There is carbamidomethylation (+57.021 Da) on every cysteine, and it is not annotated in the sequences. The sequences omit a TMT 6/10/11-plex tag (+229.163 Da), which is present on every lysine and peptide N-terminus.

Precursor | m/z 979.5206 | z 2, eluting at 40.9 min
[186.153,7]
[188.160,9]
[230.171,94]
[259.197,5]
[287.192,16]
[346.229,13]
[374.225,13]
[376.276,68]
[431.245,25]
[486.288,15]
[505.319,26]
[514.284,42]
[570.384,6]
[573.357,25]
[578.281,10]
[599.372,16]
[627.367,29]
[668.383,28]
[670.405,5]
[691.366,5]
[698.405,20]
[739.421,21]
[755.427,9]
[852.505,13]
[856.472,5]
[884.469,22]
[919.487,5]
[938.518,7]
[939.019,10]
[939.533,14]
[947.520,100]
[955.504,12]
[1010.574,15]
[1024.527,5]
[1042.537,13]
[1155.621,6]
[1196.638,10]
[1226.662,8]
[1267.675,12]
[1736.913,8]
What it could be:
* GSGM[Oxidation]IAGEASLAYEK: 0.99
Formula: C79[13C]8H142N18[15N]2O28S | Monoisotopic mass: 1957.0232 Da | Mass error: +1.7 ppm | Share of listed intensity explained: 84% | Bond coverage: 13 of 14 | Source protein: Acetyl-CoA carboxylase 2 (Acacb, E9Q4Z2) | Location: 1900-1914 | Neutral mass: 1957.027 Da
What each peak is: cleaved tag = 230.17; a1 = 259.20; b1 = 287.19; a2 = 346.23; b2 = 374.23; y1 = 376.28; b3 = 431.25; y2 = 505.32; b4-64 = 514.28; b4 = 578.28; b5-64 = 627.37; y3 = 668.38; b5 = 691.37; b6-64 = 698.41; y4 = 739.42; b7-64 = 755.43; y5 = 852.51; b8-64 = 884.47; y6 = 939.53; precursor-64^2+ = 947.52; b9-64 = 955.50; y7 = 1010.57; b10-64 = 1042.54; b11-64 = 1155.62; y9 = 1196.64; b12-64 = 1226.66; y10 = 1267.68

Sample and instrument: The material is from Mus musculus. For digestion, trypsin was used. Tandem mass spectra were obtained on Q Exactive by means of HCD fragmentation.